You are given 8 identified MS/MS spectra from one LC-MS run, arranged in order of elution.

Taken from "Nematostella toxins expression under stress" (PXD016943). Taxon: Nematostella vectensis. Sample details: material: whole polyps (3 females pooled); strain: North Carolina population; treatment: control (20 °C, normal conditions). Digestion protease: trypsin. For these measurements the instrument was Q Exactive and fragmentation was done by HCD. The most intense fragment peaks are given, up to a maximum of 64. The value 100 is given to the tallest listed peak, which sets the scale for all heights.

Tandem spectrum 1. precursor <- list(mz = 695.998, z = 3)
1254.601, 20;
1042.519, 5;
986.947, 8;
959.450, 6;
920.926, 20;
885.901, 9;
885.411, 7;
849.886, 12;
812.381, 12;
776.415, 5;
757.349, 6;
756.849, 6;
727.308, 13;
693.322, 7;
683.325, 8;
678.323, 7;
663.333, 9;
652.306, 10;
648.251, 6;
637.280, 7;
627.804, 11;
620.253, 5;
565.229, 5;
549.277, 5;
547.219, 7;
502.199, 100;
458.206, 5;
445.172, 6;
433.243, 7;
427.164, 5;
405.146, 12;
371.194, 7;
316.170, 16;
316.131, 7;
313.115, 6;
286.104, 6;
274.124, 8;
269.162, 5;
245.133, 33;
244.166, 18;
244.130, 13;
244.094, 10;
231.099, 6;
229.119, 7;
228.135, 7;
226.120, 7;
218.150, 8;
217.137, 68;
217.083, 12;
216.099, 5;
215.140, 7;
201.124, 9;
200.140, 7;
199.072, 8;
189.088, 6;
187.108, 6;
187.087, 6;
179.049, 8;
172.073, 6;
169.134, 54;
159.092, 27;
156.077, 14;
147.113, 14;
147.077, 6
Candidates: {"IMAAWEEPDHEITESQAK at M+1": "99%"}
Formula: C90H137N23O32S
Explained intensity: 43%
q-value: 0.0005
Stretches of unproven order: I1-M2, P8-D9, H10-E11, T13-E14, S15-Q16
Peak annotations:
1254.601, 20 (y11+);
1042.519, 5 (y9+);
986.947, 8 (?);
959.450, 6 (?);
920.926, 20 (y16++);
885.901, 9 (?);
885.411, 7 (y15++);
849.886, 12 (y14++);
812.381, 12 (?);
776.415, 5 (y7+);
757.349, 6 (y13++ M+1);
756.849, 6 (y13++);
727.308, 13 (?);
693.322, 7 (internal-PDHEIT);
683.325, 8 (y12-H2O++);
678.323, 7 (?);
663.333, 9 (y6+);
652.306, 10 (?);
648.251, 6 (?);
637.280, 7 (?);
627.804, 11 (y11++);
620.253, 5 (?);
565.229, 5 (?);
549.277, 5 (?);
547.219, 7 (?);
502.199, 100 (?);
458.206, 5 (internal-AAWE);
445.172, 6 (internal-WEE);
433.243, 7 (y4+);
427.164, 5 (internal-WEE-H2O);
405.146, 12 (?);
371.194, 7 (?);
316.170, 16 (b3+);
316.131, 7 (?);
313.115, 6 (?);
286.104, 6 (?);
274.124, 8 (internal-MAA);
269.162, 5 (?);
245.133, 33 (b2+);
244.166, 18 (?);
244.130, 13 (?);
244.094, 10 (?);
231.099, 6 (?);
229.119, 7 (?);
228.135, 7 (?);
226.120, 7 (?);
218.150, 8 (y2+);
217.137, 68 (a2+);
217.083, 12 (?);
216.099, 5 (?);
215.140, 7 (?);
201.124, 9 (y2-NH3+);
200.140, 7 (y2-H2O+);
199.072, 8 (?);
189.088, 6 (?);
187.108, 6 (?);
187.087, 6 (?);
179.049, 8 (?);
172.073, 6 (?);
169.134, 54 (?);
159.092, 27 (imm. W);
156.077, 14 (?);
147.113, 14 (y1+);
147.077, 6 (?)

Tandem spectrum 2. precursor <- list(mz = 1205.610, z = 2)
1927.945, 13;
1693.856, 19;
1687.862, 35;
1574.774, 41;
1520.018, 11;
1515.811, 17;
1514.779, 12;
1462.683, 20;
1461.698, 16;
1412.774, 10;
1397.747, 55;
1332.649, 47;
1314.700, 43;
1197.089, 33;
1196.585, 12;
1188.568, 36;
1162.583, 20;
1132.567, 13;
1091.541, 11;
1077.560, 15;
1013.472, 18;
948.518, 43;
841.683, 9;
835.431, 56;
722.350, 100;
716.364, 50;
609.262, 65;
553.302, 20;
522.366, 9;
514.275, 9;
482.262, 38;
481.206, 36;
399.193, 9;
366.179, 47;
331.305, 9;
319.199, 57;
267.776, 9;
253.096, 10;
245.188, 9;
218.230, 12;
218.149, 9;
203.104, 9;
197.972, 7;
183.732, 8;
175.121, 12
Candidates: {"DLHDQLLLESNKTADYAYTAK at M+1": "99%"}
Formula: C106H165N27O37
Explained intensity: 67%
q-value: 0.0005
Stretches of unproven order: D1-H3, S10-D15, A20-K21
Peak annotations:
1927.945, 13 (b17+);
1693.856, 19 (b15+);
1687.862, 35 (y15+);
1574.774, 41 (y14+);
1520.018, 11 (?);
1515.811, 17 (?);
1514.779, 12 (?);
1462.683, 20 (?);
1461.698, 16 (y13+);
1412.774, 10 (?);
1397.747, 55 (?);
1332.649, 47 (y12+);
1314.700, 43 (?);
1197.089, 33 (p-NH3++ M+1);
1196.585, 12 (p-NH3++);
1188.568, 36 (?);
1162.583, 20 (?);
1132.567, 13 (?);
1091.541, 11 (?);
1077.560, 15 (b9+);
1013.472, 18 (?);
948.518, 43 (b8+);
841.683, 9 (?);
835.431, 56 (b7+);
722.350, 100 (b6+);
716.364, 50 (y6+);
609.262, 65 (b5+);
553.302, 20 (y5+);
522.366, 9 (?);
514.275, 9 (?);
482.262, 38 (y4+);
481.206, 36 (b4+);
399.193, 9 (?);
366.179, 47 (b3+);
331.305, 9 (?);
319.199, 57 (y3+);
267.776, 9 (?);
253.096, 10 (internal-HD);
245.188, 9 (?);
218.230, 12 (?);
218.149, 9 (y2+);
203.104, 9 (?);
197.972, 7 (?);
183.732, 8 (?);
175.121, 12 (?)

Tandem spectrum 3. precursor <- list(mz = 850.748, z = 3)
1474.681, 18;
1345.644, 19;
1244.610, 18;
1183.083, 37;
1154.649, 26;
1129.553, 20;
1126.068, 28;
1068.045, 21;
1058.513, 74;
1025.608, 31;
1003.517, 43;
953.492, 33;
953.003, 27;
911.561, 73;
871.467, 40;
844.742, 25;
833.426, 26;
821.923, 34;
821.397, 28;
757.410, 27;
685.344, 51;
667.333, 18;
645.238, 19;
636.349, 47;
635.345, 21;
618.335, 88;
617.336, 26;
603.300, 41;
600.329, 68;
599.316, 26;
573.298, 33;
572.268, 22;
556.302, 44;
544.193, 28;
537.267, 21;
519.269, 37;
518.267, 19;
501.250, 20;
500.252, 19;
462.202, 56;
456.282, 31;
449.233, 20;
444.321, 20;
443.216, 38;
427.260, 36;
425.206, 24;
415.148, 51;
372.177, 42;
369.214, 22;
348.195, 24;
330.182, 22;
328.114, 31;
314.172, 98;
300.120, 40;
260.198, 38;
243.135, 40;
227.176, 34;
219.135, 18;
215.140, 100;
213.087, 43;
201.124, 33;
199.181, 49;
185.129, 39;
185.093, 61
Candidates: {"SPDDETYVEC(cam)AKENPEIQALIK at M+1": "99%"}
Formula: C109H173N27O41S
Explained intensity: 32%
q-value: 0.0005
Stretches of unproven order: C10-K12, P15-Q18, A19-L20, I21-K22
Peak annotations:
1474.681, 18 (?);
1345.644, 19 (?);
1244.610, 18 (?);
1183.083, 37 (y20++);
1154.649, 26 (y10+);
1129.553, 20 (?);
1126.068, 28 (?);
1068.045, 21 (y18++);
1058.513, 74 (?);
1025.608, 31 (y9+);
1003.517, 43 (y17++);
953.492, 33 (?);
953.003, 27 (y16++);
911.561, 73 (y8+);
871.467, 40 (y15++);
844.742, 25 (p-NH3+++);
833.426, 26 (?);
821.923, 34 (y14++);
821.397, 28 (y21+++);
757.410, 27 (y13++);
685.344, 51 (?);
667.333, 18 (?);
645.238, 19 (b6+);
636.349, 47 (?);
635.345, 21 (?);
618.335, 88 (?);
617.336, 26 (?);
603.300, 41 (?);
600.329, 68 (?);
599.316, 26 (?);
573.298, 33 (?);
572.268, 22 (?);
556.302, 44 (?);
544.193, 28 (b5+);
537.267, 21 (?);
519.269, 37 (?);
518.267, 19 (?);
501.250, 20 (?);
500.252, 19 (?);
462.202, 56 (?);
456.282, 31 (y8++);
449.233, 20 (?);
444.321, 20 (y4+);
443.216, 38 (?);
427.260, 36 (?);
425.206, 24 (?);
415.148, 51 (b4+);
372.177, 42 (?);
369.214, 22 (?);
348.195, 24 (?);
330.182, 22 (?);
328.114, 31 (internal-PDD);
314.172, 98 (?);
300.120, 40 (b3+);
260.198, 38 (y2+);
243.135, 40 (?);
227.176, 34 (?);
219.135, 18 (?);
215.140, 100 (?);
213.087, 43 (?);
201.124, 33 (?);
199.181, 49 (?);
185.129, 39 (?);
185.093, 61 (b2+)

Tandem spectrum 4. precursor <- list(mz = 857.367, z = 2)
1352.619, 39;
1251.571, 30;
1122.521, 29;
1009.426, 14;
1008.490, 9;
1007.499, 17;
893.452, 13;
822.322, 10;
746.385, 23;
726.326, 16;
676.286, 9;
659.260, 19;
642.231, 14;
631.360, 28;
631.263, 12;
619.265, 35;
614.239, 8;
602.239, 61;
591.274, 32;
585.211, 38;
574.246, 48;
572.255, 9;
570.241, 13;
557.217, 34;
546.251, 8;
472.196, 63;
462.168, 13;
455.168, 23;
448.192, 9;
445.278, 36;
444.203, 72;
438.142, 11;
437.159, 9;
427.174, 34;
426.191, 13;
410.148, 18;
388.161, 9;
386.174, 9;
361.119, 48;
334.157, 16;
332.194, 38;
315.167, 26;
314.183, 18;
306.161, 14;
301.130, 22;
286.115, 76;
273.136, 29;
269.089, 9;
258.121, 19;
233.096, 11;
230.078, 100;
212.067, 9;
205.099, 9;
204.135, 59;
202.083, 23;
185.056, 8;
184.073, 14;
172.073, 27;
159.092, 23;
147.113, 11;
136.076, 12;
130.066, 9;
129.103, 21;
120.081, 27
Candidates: {"NDMTEDNFDWLQGK at M+1": "90%"}
Formula: C73H105N19O27S
Explained intensity: 40%
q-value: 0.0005
Stretches of unproven order: N1-D2
Peak annotations:
1352.619, 39 (y11+);
1251.571, 30 (y10+);
1122.521, 29 (y9+);
1009.426, 14 (?);
1008.490, 9 (?);
1007.499, 17 (y8+);
893.452, 13 (y7+);
822.322, 10 (?);
746.385, 23 (y6+);
726.326, 16 (?);
676.286, 9 (?);
659.260, 19 (?);
642.231, 14 (?);
631.360, 28 (y5+);
631.263, 12 (?);
619.265, 35 (?);
614.239, 8 (?);
602.239, 61 (?);
591.274, 32 (?);
585.211, 38 (?);
574.246, 48 (?);
572.255, 9 (?);
570.241, 13 (?);
557.217, 34 (?);
546.251, 8 (?);
472.196, 63 (?);
462.168, 13 (b4+);
455.168, 23 (?);
448.192, 9 (?);
445.278, 36 (y4+);
444.203, 72 (?);
438.142, 11 (?);
437.159, 9 (?);
427.174, 34 (?);
426.191, 13 (?);
410.148, 18 (?);
388.161, 9 (?);
386.174, 9 (?);
361.119, 48 (b3+);
334.157, 16 (?);
332.194, 38 (y3+);
315.167, 26 (y3-NH3+);
314.183, 18 (y3-H2O+);
306.161, 14 (?);
301.130, 22 (?);
286.115, 76 (?);
273.136, 29 (?);
269.089, 9 (?);
258.121, 19 (?);
233.096, 11 (?);
230.078, 100 (b2+);
212.067, 9 (b2-H2O+);
205.099, 9 (?);
204.135, 59 (y2+);
202.083, 23 (a2+);
185.056, 8 (?);
184.073, 14 (?);
172.073, 27 (?);
159.092, 23 (imm. W);
147.113, 11 (y1+);
136.076, 12 (?);
130.066, 9 (?);
129.103, 21 (y1-H2O+);
120.081, 27 (imm. F)

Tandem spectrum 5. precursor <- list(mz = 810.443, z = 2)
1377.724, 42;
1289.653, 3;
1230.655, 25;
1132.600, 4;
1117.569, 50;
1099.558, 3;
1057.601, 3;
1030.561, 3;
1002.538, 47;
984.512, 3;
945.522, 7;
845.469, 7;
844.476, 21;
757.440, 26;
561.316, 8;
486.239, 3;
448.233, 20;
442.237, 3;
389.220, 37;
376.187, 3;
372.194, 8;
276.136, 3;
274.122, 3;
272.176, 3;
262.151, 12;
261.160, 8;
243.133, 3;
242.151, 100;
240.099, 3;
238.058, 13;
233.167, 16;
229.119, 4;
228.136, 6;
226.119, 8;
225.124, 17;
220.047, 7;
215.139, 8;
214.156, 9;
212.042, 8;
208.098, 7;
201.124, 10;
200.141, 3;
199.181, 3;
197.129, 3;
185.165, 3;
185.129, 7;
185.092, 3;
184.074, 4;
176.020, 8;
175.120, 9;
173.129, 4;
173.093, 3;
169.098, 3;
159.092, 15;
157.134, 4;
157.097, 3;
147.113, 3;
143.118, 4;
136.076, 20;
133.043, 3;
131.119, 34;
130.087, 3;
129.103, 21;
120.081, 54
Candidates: {"LQFLDGTSPVIWSR at M+1": "99%"}
Formula: C75H115N19O21
Explained intensity: 72%
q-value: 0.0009
Stretches of unproven order: L1-Q2, P9-V10
Peak annotations:
1377.724, 42 (y12+);
1289.653, 3 (?);
1230.655, 25 (y11+);
1132.600, 4 (?);
1117.569, 50 (y10+);
1099.558, 3 (y10-H2O+);
1057.601, 3 (?);
1030.561, 3 (?);
1002.538, 47 (y9+);
984.512, 3 (?);
945.522, 7 (y8+);
845.469, 7 (?);
844.476, 21 (y7+);
757.440, 26 (y6+);
561.316, 8 (y4+);
486.239, 3 (?);
448.233, 20 (y3+);
442.237, 3 (?);
389.220, 37 (b3+);
376.187, 3 (internal-FLD);
372.194, 8 (b3-NH3+);
276.136, 3 (internal-QF);
274.122, 3 (internal-WS);
272.176, 3 (?);
262.151, 12 (y2+);
261.160, 8 (internal-FL);
243.133, 3 (?);
242.151, 100 (b2+);
240.099, 3 (?);
238.058, 13 (?);
233.167, 16 (internal-FL-CO);
229.119, 4 (internal-LD);
228.136, 6 (?);
226.119, 8 (?);
225.124, 17 (b2-NH3+);
220.047, 7 (?);
215.139, 8 (?);
214.156, 9 (a2+);
212.042, 8 (?);
208.098, 7 (?);
201.124, 10 (internal-LD-CO);
200.141, 3 (?);
199.181, 3 (?);
197.129, 3 (internal-PV);
185.165, 3 (?);
185.129, 7 (?);
185.092, 3 (internal-SP);
184.074, 4 (?);
176.020, 8 (?);
175.120, 9 (y1+);
173.129, 4 (?);
173.093, 3 (?);
169.098, 3 (?);
159.092, 15 (imm. W);
157.134, 4 (?);
157.097, 3 (internal-SP-CO);
147.113, 3 (?);
143.118, 4 (?);
136.076, 20 (?);
133.043, 3 (?);
131.119, 34 (?);
130.087, 3 (?);
129.103, 21 (?);
120.081, 54 (imm. F)

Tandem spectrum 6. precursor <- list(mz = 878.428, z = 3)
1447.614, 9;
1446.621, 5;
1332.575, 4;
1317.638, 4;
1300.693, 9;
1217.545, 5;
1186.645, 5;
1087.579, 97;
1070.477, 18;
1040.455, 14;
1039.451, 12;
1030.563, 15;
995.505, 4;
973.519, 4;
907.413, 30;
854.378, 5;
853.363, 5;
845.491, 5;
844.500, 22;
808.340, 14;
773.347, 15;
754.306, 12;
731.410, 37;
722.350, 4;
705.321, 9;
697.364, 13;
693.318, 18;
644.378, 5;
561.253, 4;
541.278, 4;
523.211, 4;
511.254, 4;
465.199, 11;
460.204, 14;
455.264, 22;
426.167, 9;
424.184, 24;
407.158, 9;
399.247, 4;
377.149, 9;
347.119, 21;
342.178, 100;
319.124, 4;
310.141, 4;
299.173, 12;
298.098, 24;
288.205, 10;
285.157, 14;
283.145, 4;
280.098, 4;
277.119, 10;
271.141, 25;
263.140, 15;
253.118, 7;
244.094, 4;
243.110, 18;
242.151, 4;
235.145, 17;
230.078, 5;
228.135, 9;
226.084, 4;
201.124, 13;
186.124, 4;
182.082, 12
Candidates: {"HC(cam)PQGIDVYFDNVGGEISNEIIR at M+1": "99%"}
Formula: C114H174N32O38S
Explained intensity: 48%
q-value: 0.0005
Stretches of unproven order: H1-C2, P3-Q4, G5-I6, G15-E16, N19-I21, I22-R23
Peak annotations:
1447.614, 9 (b12+ M+1);
1446.621, 5 (b12+);
1332.575, 4 (b11+);
1317.638, 4 (?);
1300.693, 9 (y12+);
1217.545, 5 (b10+);
1186.645, 5 (y11+);
1087.579, 97 (y10+);
1070.477, 18 (b9+);
1040.455, 14 (?);
1039.451, 12 (?);
1030.563, 15 (y9+);
995.505, 4 (?);
973.519, 4 (?);
907.413, 30 (b8+);
854.378, 5 (?);
853.363, 5 (?);
845.491, 5 (?);
844.500, 22 (y7+);
808.340, 14 (b7+);
773.347, 15 (b13++);
754.306, 12 (?);
731.410, 37 (y6+);
722.350, 4 (?);
705.321, 9 (?);
697.364, 13 (?);
693.318, 18 (b6+);
644.378, 5 (y5+);
561.253, 4 (?);
541.278, 4 (?);
523.211, 4 (b4+);
511.254, 4 (internal-PQGID);
465.199, 11 (?);
460.204, 14 (?);
455.264, 22 (?);
426.167, 9 (internal-YFD);
424.184, 24 (?);
407.158, 9 (?);
399.247, 4 (?);
377.149, 9 (internal-FDN);
347.119, 21 (?);
342.178, 100 (?);
319.124, 4 (?);
310.141, 4 (?);
299.173, 12 (internal-QGI);
298.098, 24 (b2+);
288.205, 10 (y2+);
285.157, 14 (?);
283.145, 4 (?);
280.098, 4 (?);
277.119, 10 (?);
271.141, 25 (internal-NVG);
263.140, 15 (?);
253.118, 7 (?);
244.094, 4 (internal-GGE);
243.110, 18 (?);
242.151, 4 (?);
235.145, 17 (?);
230.078, 5 (?);
228.135, 9 (?);
226.084, 4 (internal-GGE-H2O);
201.124, 13 (?);
186.124, 4 (?);
182.082, 12 (?)

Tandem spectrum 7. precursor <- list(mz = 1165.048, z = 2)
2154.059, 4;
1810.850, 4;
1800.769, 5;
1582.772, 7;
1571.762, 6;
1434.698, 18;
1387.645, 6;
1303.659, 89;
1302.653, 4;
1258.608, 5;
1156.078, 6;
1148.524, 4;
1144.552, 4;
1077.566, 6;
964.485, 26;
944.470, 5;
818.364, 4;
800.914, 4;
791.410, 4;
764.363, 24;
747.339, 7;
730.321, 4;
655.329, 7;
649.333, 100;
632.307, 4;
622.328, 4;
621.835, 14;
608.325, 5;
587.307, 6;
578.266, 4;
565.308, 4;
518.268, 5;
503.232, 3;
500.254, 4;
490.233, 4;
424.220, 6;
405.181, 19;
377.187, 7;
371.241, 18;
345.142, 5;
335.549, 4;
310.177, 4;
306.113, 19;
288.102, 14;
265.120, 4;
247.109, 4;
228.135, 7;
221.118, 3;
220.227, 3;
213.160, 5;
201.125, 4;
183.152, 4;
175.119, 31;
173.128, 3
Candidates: {"SSMVLNDFMPEITVDPQNYK at M+1": "85%"}
Formula: C102H158N24O34S2
Explained intensity: 69%
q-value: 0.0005
Stretches of unproven order: P10-E11, T13-V14, P16-Q17, Y19-K20
Peak annotations:
2154.059, 4 (y18+);
1810.850, 4 (y15+);
1800.769, 5 (?);
1582.772, 7 (?);
1571.762, 6 (?);
1434.698, 18 (y12+);
1387.645, 6 (?);
1303.659, 89 (y11+);
1302.653, 4 (?);
1258.608, 5 (?);
1156.078, 6 (?);
1148.524, 4 (?);
1144.552, 4 (?);
1077.566, 6 (y9+);
964.485, 26 (y8+);
944.470, 5 (?);
818.364, 4 (?);
800.914, 4 (?);
791.410, 4 (?);
764.363, 24 (y6+);
747.339, 7 (b7+);
730.321, 4 (b7-NH3+);
655.329, 7 (internal-PEITVD);
649.333, 100 (y5+);
632.307, 4 (b6+);
622.328, 4 (?);
621.835, 14 (?);
608.325, 5 (?);
587.307, 6 (?);
578.266, 4 (?);
565.308, 4 (?);
518.268, 5 (b5+);
503.232, 3 (?);
500.254, 4 (b5-H2O+);
490.233, 4 (internal-LNDF);
424.220, 6 (y3+);
405.181, 19 (b4+);
377.187, 7 (a4+);
371.241, 18 (?);
345.142, 5 (?);
335.549, 4 (?);
310.177, 4 (y2+);
306.113, 19 (b3+);
288.102, 14 (b3-H2O+);
265.120, 4 (?);
247.109, 4 (?);
228.135, 7 (internal-LN);
221.118, 3 (?);
220.227, 3 (?);
213.160, 5 (internal-VL);
201.125, 4 (internal-TV);
183.152, 4 (?);
175.119, 31 (?);
173.128, 3 (internal-TV-CO)

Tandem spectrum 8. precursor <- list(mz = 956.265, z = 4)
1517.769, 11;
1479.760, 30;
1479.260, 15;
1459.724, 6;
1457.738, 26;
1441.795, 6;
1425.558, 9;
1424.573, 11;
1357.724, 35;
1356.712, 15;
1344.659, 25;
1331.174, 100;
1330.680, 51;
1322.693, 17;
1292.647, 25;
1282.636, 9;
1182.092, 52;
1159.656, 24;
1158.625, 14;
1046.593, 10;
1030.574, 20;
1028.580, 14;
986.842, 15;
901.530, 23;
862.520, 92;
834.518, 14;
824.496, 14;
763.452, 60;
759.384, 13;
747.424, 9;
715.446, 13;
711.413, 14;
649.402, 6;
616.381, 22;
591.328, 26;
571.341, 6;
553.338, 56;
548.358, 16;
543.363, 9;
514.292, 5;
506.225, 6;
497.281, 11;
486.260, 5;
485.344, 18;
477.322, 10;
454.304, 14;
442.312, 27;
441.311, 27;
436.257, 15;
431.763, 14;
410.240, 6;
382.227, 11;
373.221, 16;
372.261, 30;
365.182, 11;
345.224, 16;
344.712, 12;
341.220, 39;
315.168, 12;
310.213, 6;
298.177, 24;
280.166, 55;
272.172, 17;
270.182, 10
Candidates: {"HILIATGGVPSLPSIPGFEHGITSDGFFELEDLPKK at M+3": "90%"}
Formula: C177H272N42O52
Explained intensity: 53%
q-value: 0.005
Stretches of unproven order: H1-I4, P10-S11, P13-I15, P16-D25, G26-D32, P34-K36
Peak annotations:
1517.769, 11 (?);
1479.760, 30 (y27++ M+1);
1479.260, 15 (y27++);
1459.724, 6 (?);
1457.738, 26 (?);
1441.795, 6 (?);
1425.558, 9 (?);
1424.573, 11 (?);
1357.724, 35 (?);
1356.712, 15 (?);
1344.659, 25 (?);
1331.174, 100 (y24++ M+1);
1330.680, 51 (y24++);
1322.693, 17 (y11+);
1292.647, 25 (?);
1282.636, 9 (?);
1182.092, 52 (y21++);
1159.656, 24 (?);
1158.625, 14 (?);
1046.593, 10 (b11+);
1030.574, 20 (?);
1028.580, 14 (b11-H2O+);
986.842, 15 (?);
901.530, 23 (?);
862.520, 92 (b9+);
834.518, 14 (a9+);
824.496, 14 (y7-H2O+);
763.452, 60 (b8+);
759.384, 13 (?);
747.424, 9 (?);
715.446, 13 (?);
711.413, 14 (y6-H2O+);
649.402, 6 (b6+);
616.381, 22 (?);
591.328, 26 (?);
571.341, 6 (b12-H2O++);
553.338, 56 (?);
548.358, 16 (b5+);
543.363, 9 (?);
514.292, 5 (?);
506.225, 6 (?);
497.281, 11 (?);
486.260, 5 (?);
485.344, 18 (y4+);
477.322, 10 (b4+);
454.304, 14 (?);
442.312, 27 (?);
441.311, 27 (?);
436.257, 15 (?);
431.763, 14 (b9++);
410.240, 6 (?);
382.227, 11 (b8++);
373.221, 16 (b8-H2O++);
372.261, 30 (y3+);
365.182, 11 (?);
345.224, 16 (?);
344.712, 12 (b7-H2O++);
341.220, 39 (?);
315.168, 12 (internal-TGGV);
310.213, 6 (?);
298.177, 24 (internal-PSL);
280.166, 55 (internal-PSL-H2O);
272.172, 17 (?);
270.182, 10 (?)